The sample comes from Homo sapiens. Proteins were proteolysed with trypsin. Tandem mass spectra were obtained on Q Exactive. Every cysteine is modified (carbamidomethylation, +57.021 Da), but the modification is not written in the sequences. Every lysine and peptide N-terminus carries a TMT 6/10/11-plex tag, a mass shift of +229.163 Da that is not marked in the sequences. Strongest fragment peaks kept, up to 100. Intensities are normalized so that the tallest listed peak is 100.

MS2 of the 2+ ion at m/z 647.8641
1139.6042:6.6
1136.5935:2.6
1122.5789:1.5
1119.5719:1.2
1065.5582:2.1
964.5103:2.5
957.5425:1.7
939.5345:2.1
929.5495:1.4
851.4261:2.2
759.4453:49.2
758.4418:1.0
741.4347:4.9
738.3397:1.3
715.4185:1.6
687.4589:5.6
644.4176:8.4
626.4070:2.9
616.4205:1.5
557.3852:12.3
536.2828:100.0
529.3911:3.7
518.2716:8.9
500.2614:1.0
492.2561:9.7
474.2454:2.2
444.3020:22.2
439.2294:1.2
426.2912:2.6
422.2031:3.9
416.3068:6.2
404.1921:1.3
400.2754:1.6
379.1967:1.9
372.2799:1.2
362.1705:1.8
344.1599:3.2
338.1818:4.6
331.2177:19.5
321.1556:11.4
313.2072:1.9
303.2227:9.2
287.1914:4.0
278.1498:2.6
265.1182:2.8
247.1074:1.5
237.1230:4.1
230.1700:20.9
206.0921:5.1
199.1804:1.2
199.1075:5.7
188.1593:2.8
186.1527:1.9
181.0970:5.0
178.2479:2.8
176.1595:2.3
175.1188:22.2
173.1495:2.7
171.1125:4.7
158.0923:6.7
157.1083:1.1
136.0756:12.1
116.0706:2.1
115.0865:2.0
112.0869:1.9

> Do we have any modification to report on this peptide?
No modification to report.

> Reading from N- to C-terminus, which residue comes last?
R (arginine).

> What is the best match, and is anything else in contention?
TLLSDPTYR (very strong, 99%)

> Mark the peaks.
y4+ (536.2828); b5+ (759.4453); y1+ (175.1188); b2+ (444.3020); intact tag (230.1700); b1+ (331.2177); b3+ (557.3852); imm Y (136.0756); y2-NH3+ (321.1556); a1+ (303.2227); y4-H2O+ (518.2716); b4+ (644.4176); y1-NH3+ (158.0923); a2+ (416.3068); internal PT (199.1075); internal PT-H2O (181.0970); b5-H2O+ (741.4347); internal PT-CO (171.1125); y2+ (338.1818); internal TY-CO (237.1230); y3-NH3+ (422.2031); a3+ (529.3911); internal PTY-H2O (344.1599); b4-H2O+ (626.4070); internal TY (265.1182); b2-H2O+ (426.2912); y8+ (964.5103); y8-NH3++ (474.2454); y7+ (851.4261); b7-H2O+ (939.5345); imm R-NH3 (112.0869); internal PTY (362.1705); b7+ (957.5425); internal TY-H2O (247.1074); a4+ (616.4205); a7+ (929.5495); y6+ (738.3397); y3+ (439.2294); y1-H2O+ (157.1083)